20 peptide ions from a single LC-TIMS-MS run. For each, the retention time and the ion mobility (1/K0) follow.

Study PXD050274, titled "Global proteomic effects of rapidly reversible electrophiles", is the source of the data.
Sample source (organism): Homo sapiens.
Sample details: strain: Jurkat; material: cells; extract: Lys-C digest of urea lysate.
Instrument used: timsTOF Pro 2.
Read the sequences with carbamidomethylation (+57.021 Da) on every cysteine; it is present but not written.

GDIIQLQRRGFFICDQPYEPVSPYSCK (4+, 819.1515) RT 37.9 min; 1/K0 = 0.930
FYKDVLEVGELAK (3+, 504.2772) RT 34.6 min; 1/K0 = 0.813
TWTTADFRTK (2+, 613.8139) RT 25.9 min; 1/K0 = 0.896
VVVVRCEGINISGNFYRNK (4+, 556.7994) RT 30.4 min; 1/K0 = 0.831
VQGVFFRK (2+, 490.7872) RT 24.4 min; 1/K0 = 0.810
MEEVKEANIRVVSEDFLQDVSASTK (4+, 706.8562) RT 40.3 min; 1/K0 = 0.903
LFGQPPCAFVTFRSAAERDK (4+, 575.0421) RT 34.9 min; 1/K0 = 0.803
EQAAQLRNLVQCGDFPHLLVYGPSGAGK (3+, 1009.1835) RT 40.3 min; 1/K0 = 1.105
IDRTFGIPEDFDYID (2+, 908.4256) RT 43.8 min; 1/K0 = 1.071
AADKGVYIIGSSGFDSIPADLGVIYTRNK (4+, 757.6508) RT 43.1 min; 1/K0 = 0.982
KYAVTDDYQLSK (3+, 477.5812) RT 24.0 min; 1/K0 = 0.712
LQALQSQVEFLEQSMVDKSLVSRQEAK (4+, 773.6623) RT 42.3 min; 1/K0 = 0.976
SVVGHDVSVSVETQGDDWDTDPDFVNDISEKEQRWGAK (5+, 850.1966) RT 37.0 min; 1/K0 = 1.005
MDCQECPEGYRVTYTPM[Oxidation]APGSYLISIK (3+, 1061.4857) RT 38.1 min; 1/K0 = 1.022
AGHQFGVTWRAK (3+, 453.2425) RT 23.0 min; 1/K0 = 0.739
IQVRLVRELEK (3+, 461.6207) RT 26.4 min; 1/K0 = 0.736
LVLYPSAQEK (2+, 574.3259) RT 28.3 min; 1/K0 = 0.872
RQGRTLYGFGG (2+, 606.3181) RT 25.7 min; 1/K0 = 0.878
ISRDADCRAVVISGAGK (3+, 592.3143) RT 20.2 min; 1/K0 = 0.829
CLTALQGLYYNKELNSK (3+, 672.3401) RT 34.4 min; 1/K0 = 0.911